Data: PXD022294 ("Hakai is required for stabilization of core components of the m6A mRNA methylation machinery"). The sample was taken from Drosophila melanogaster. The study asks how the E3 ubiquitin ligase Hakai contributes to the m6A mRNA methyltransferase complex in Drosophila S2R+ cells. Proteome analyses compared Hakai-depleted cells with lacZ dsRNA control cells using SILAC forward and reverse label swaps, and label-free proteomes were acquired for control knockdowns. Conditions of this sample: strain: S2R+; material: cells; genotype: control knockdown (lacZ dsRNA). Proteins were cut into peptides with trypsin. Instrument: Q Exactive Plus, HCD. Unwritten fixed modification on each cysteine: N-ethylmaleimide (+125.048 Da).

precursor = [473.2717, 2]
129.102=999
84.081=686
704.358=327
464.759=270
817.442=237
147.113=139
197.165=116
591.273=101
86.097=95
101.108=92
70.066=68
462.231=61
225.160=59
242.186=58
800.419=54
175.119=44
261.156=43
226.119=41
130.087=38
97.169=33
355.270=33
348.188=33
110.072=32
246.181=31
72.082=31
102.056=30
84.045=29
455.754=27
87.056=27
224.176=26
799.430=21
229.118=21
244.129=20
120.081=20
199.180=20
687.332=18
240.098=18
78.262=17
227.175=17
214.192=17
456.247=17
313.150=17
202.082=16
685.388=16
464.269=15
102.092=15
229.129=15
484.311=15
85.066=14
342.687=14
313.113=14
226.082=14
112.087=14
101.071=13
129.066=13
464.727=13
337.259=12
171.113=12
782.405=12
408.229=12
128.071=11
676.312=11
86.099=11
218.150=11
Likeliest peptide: KLLENSNK
Confidence: 0.99
Modified residues: none; Formula: C40H72N12O14; Share of listed intensity explained: 83%; Backbone bonds with an ion: 7 of 7; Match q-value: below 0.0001; Species: Drosophila melanogaster
Peak annotations:
129.102,y(1)-H2O
84.081,immonium K-NH3
704.358,y(6)
464.759,prec-NH3++
817.442,y(7)
147.113,y(1)
591.273,y(5)
86.097,immonium L/I
101.108,a(1)
462.231,y(4)
225.160,b(2)-NH3
242.186,b(2)
800.419,y(7)-NH3
261.156,y(2)
130.087,y(1)-NH3
355.270,b(3)
348.188,y(3)
102.056,immonium E
84.045,immonium E-H2O
87.056,immonium N
224.176,b(2)-H2O
799.430,b(7)
244.129,y(2)-NH3
199.180,int. LL-CO
687.332,y(6)-NH3
227.175,int. LL
214.192,a(2)
202.082,int. NS
685.388,b(6)
464.269,prec-H2O++
484.311,b(4)
337.259,b(3)-H2O
782.405,b(7)-NH3